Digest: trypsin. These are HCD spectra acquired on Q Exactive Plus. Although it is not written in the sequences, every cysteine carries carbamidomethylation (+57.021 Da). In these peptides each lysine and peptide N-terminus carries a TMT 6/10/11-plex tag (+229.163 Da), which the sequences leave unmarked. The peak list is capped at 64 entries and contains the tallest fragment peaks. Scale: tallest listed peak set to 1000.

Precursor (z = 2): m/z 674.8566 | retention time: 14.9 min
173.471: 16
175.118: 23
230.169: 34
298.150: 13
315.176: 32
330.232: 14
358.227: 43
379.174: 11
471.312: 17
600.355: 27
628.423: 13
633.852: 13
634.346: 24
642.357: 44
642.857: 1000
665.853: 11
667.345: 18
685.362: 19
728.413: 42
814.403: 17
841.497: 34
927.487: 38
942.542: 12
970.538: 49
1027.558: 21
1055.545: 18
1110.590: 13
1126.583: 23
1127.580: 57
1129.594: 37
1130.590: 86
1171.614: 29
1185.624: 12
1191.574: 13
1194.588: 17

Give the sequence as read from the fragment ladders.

Charge 2+ and m/z 674.8566 put the neutral mass of the precursor at 1347.699 Da.

b ladder (N-terminus first), start = proton (1.007):
b1 358.227: +357.220 = Q with the terminal +229.16
b2 471.312: +113.085 = L/I
b3 600.355: +129.043 = E
b4 728.413: +128.058 = Q
b5 841.497: +113.084 = L/I
b6 970.538: +129.041 = E
b7 1027.558: +57.020 = G
The gap from the last b ion to the whole peptide (MH+, less water) is 303.14, which corresponds to a mass that would fit M(+15.99) + R

What the steps support is QLEQLEG{303.14}; they leave the rest open. I and L are not distinguished.

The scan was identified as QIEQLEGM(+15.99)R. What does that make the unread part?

M(+15.99)R accounts for the 303.14 gap (calc. 303.137).
Calculated mass 1347.702 Da; observed 1347.699 Da.

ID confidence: very strong, 99%
Explained peaks:
175.118	y1
379.174	y3
358.227	b1
471.312	b2
600.355	b3
728.413	b4
841.497	b5
970.538	b6
1027.558	b7
315.176	y3-CH4SO
685.362	y6-CH4SO
814.403	y7-CH4SO
927.487	y8-CH4SO
1110.590	b8-CH4SO
330.232	a1
942.542	a6
642.857	precursor-CH4SO^2
665.853	precursor-H2O^2
230.169	cleaved tag